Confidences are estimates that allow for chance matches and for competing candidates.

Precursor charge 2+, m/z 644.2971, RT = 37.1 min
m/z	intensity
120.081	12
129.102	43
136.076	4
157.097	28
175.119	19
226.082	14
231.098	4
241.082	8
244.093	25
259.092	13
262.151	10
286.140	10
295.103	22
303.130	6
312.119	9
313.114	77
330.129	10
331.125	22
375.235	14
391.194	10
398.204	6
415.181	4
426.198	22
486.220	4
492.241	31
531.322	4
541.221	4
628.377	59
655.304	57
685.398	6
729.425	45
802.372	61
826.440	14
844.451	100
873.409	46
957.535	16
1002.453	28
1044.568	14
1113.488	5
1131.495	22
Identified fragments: {"175.119": "y1 +R", "391.194": "y3 +TD", "492.241": "y4 +T", "655.304": "y5 +Y", "802.372": "y6 +F", "873.409": "y7 +A", "1002.453": "y8 +E", "1131.495": "y9 +E", "157.097": "b2 +GV", "286.140": "b3 +E", "415.181": "b4 +E", "486.220": "b5 +A", "129.102": "a2", "231.098": "internal EE-CO", "241.082": "internal EE-H2O", "259.092": "internal EE", "312.119": "internal EEA-H2O", "330.129": "internal EEA", "120.081": "imm(F)", "136.076": "imm(Y)"}
Best match: GVEEAFYTTDR, confident
PTMs: none
Formula: C56H82N14O21
Calculated mass: 1286.5779 Da
Precursor error: +1.4 ppm
Explained intensity: 47%
Backbone bonds with an ion: 8 of 10
Neutral mass: 1286.580 Da
Order not fixed by the main ion series: G1-V2, T9-D10

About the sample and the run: Sample species: Homo sapiens. Fragmentation: HCD.